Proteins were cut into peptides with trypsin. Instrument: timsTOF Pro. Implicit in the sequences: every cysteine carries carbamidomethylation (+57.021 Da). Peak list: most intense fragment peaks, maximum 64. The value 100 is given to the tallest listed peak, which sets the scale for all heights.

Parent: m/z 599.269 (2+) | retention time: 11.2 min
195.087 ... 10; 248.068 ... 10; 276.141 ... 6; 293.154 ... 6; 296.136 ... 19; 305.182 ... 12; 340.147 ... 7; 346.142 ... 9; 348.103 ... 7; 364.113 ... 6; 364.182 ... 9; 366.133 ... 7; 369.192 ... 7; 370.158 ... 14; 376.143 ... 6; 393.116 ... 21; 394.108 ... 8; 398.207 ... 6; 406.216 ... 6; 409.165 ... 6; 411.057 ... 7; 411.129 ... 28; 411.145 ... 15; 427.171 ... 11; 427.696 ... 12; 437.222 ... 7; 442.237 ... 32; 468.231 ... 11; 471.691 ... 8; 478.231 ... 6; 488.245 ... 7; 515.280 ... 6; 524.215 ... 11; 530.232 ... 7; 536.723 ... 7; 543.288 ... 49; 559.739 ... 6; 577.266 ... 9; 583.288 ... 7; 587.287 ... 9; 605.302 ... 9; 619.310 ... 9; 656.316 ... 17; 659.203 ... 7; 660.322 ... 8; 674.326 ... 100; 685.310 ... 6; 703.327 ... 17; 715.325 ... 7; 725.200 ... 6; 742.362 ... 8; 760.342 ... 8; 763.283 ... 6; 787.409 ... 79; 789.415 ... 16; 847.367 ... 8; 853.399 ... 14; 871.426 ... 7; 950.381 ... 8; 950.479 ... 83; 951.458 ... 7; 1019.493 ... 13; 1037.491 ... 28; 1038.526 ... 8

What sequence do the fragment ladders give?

From precursor m/z 599.269 and charge 2+, the neutral mass comes to 1196.523 Da.

Start at 19.018 (water plus a proton) and follow the y series from the C-terminus:
y(n) 305.182: +286.164 = a gap, not read here
y(n) 442.237: +137.055 = H
y(n) 543.288: +101.051 = T
y(n) 674.326: +131.038 = M
y(n) 787.409: +113.083 = L/I
y(n) 950.479: +163.070 = Y
y(n) 1037.491: +87.012 = S
Last y ion to MH+: 160.04 = C(+57.02)

b ions read from the N-terminal end; the starting point is a proton (1.007):
b2 248.068: +247.061 = possibly C(+57.02) + S (order not shown)
b3 411.129: +163.061 = Y
b4 524.215: +113.086 = L/I
b(n) 950.381: +426.166 = a gap, not read here
Step from the final b ion to the whole peptide (MH+ - H2O): 229.14 = possibly K + T (order not shown)

The complement of y 305.182 lies 57.02 from b 950.381: G

Sequence with mass gaps: CSYLMTHG(229.14 Da). Any L could be I.

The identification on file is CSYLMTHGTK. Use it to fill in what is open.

Gap 229.14 -> TK (229.143)
Total: 1196.532 Da calculated, 1196.523 Da from the precursor.

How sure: 0.99
Peak identities:
674.326: y6
950.479: y8
787.409: y7
543.288: y5
442.237: y4
1037.491: y9
411.129: b3
393.116: b3-H2O
296.136: int(THG)
656.316: y6-H2O
1019.493: y9-H2O
305.182: y3
524.215: b4
427.171: int(MTHG)
248.068: b2
195.087: int(HG)
364.182: int(SYL)
950.381: b8